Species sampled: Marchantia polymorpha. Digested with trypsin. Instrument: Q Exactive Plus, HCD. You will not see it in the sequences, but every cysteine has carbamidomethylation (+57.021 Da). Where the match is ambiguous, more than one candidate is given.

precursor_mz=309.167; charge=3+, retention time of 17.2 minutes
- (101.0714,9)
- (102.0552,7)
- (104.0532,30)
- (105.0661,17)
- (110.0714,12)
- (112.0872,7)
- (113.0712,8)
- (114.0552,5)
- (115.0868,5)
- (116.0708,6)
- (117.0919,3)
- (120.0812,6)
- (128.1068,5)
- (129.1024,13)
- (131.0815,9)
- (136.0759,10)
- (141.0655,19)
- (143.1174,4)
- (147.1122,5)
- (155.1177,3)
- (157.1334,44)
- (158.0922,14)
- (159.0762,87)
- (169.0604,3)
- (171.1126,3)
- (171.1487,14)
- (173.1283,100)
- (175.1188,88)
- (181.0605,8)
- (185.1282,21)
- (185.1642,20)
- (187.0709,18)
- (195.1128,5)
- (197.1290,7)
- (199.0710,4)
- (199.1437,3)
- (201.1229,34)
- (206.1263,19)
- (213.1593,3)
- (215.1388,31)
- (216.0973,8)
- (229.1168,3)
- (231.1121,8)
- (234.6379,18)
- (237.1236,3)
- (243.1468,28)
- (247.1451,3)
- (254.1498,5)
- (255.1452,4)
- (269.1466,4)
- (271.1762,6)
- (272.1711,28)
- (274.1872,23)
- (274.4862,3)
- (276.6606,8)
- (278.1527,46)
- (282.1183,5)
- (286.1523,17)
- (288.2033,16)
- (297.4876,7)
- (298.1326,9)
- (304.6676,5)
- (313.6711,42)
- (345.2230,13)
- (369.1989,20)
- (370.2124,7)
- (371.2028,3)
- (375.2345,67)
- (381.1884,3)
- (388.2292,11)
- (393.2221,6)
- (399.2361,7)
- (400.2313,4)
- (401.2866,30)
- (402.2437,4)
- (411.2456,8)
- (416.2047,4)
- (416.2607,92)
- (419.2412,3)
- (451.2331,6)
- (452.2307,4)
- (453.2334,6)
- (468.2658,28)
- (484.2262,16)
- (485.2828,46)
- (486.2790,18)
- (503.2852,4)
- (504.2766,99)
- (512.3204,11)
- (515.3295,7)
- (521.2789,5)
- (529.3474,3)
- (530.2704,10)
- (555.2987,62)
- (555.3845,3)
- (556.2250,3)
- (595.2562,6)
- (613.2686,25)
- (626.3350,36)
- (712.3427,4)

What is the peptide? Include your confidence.
DALASGHVR 0.99

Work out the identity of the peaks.
110.0714 (Imm-H) | 112.0872 (Imm-R-NH3) | 158.0922 (y1-NH3) | 159.0762 (a2) | 169.0604 (b2-H2O) | 175.1188 (y1) | 187.0709 (b2) | 206.1263 (y3²⁺) | 216.0973 (internal-ASG) | 234.6379 (y4²⁺) | 247.1451 (y7³⁺) | 269.1466 (y5-H2O²⁺) | 274.1872 (y2) | 278.1527 (y5²⁺) | 282.1183 (internal-SGH) | 304.6676 (y6-H2O²⁺) | 313.6711 (y6²⁺) | 370.2124 (y7²⁺) | 381.1884 (internal-SGHV) | 411.2456 (y3) | 468.2658 (y4) | 555.2987 (y5) | 626.3350 (y6)